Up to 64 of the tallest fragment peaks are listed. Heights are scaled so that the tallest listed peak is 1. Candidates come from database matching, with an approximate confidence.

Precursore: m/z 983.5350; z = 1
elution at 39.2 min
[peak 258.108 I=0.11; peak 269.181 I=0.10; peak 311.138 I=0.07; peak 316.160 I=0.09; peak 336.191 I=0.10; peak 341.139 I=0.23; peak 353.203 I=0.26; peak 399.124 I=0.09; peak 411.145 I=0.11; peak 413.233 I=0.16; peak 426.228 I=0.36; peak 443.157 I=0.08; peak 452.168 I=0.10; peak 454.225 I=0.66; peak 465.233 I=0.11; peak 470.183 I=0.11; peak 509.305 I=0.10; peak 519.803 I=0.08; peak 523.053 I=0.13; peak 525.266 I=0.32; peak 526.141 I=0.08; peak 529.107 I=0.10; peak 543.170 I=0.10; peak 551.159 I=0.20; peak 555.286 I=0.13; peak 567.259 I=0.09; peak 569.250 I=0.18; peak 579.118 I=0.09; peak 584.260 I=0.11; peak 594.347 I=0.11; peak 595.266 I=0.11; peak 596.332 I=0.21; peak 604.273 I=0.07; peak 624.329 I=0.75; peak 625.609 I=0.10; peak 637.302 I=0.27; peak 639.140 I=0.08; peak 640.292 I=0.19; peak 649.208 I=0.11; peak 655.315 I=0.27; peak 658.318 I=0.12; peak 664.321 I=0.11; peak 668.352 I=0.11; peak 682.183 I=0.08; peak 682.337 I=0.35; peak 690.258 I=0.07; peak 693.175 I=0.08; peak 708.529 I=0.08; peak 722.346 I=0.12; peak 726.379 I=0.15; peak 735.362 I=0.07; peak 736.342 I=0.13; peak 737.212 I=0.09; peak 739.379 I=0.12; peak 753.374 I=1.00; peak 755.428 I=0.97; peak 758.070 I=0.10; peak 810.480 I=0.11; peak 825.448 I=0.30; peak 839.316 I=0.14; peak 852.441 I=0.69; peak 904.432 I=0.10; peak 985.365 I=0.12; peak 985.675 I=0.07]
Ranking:
1. VEPQDIAVL (prob. 99%)
Molecular formula: C44H74N10O15
Precursor mass error: -5.9 ppm
Explained intensity: 49%
Protein match: 3'-5' exoribonuclease HELZ2 (HELZ2, Q9BYK8)
Position in protein: 2760-2768
Neutral mass: 982.528 Da
Stretches of unproven order: V1-E2, P3-Q4
Peak labels:
  753.374 b7
  755.428 y7
  624.329 internal-PQDIAV
  852.441 b8
  454.225 b4
  426.228 a4
  682.337 b6
  525.266 internal-PQDIA
  341.139 internal-PQD
  569.250 b5
  736.342 b7-NH3
  664.321 b6-H2O
  470.183 internal-EPQD
  735.362 b7-H2O

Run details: Sample species: Homo sapiens. Sample details: material: pleural effusion cells; clinical group: epithelioid malignant pleural mesothelioma; extract: HLA class I peptides (W6/32 immunoprecipitation). Keep in mind that nobody digested this sample with a protease before measuring it. Mass spectrometer: Bruker Daltonics timsTOF series.